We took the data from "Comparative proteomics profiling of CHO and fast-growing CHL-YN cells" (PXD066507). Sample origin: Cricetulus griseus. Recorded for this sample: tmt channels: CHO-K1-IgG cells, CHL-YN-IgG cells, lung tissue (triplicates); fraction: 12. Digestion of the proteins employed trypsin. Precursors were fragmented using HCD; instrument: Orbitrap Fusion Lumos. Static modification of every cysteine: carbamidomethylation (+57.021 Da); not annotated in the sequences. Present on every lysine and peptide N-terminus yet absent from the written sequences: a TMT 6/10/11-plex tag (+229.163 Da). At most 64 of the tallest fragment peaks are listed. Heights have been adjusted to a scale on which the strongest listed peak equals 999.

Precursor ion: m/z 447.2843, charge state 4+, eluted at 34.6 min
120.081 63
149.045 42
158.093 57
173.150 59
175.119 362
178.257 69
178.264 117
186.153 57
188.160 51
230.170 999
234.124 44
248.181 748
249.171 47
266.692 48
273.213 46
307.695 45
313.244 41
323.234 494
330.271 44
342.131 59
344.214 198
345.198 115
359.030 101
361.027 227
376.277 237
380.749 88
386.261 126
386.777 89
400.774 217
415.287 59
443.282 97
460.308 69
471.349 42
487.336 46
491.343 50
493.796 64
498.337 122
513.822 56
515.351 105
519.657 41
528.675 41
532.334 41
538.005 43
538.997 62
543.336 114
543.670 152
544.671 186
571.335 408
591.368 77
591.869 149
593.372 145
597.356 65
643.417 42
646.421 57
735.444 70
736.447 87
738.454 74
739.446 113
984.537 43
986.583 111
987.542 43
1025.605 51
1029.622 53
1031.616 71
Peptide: NVKPEDIKR (almost certain, 99%)
Mods: only the fixed ones | Molecular formula: C71[13C]12H143N18[15N]3O21 | Mass error: -0.0 ppm | Explained intensity: 44% | Cleavages seen: 7 of 8 | Precursor neutral mass: 1785.108 Da
Labelled peaks: whole tag (230.170), y3(2+) (323.234), b6(2+) (571.335), y1 (175.119), b3(2+) (400.774), b1 (344.214), y6 (986.583), y2-NH3 (515.351), b2 (443.282), y4(2+) (380.749), y6(2+) (493.796), int PED (342.131), a2 (415.287), y1-NH3 (158.093), b5(2+) (513.822), y2(2+) (266.692), b8(3+) (538.005)